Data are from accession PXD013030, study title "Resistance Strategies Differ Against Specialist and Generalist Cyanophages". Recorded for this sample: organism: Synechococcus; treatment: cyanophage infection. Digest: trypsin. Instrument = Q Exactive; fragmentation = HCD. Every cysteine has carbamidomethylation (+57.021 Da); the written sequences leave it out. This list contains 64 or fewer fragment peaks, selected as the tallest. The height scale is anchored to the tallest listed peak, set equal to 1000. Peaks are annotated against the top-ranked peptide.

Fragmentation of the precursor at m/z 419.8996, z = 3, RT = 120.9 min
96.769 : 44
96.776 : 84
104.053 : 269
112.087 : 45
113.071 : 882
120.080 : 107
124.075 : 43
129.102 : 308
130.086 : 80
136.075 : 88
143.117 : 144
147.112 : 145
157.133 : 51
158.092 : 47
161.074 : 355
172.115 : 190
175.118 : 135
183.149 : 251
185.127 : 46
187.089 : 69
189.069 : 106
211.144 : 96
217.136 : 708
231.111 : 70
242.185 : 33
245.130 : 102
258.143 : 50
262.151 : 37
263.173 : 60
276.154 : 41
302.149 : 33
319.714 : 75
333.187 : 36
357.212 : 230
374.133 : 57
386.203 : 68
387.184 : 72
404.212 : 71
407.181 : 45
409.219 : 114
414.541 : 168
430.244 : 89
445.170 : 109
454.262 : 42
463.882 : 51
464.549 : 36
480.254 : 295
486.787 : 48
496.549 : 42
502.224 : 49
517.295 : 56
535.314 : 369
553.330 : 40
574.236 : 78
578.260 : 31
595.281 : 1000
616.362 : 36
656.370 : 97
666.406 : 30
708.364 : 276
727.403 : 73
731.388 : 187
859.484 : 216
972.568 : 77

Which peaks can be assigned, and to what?
147.112 is y1 +K, 276.154 is y2 +E, 404.212 is y3 +Q, 517.295 is y4 +I, 616.362 is y5 +V, 731.388 is y6 +D, 859.484 is y7 +K, 430.244 is y7++, 972.568 is y8 +L, 486.787 is y8++, 535.314 is y9++ +P, 357.212 is y9+++, 189.069 is b2 +GM, 129.102 is y1-H2O, 130.086 is y1-NH3, 258.143 is y2-H2O, 386.203 is y3-H2O, 387.184 is y3-NH3, 161.074 is a2, 454.262 is internal PLKD, 553.330 is internal PLKDV, 104.053 is imm(M)

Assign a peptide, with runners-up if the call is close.
1) GMPLKDVIQEK (secure)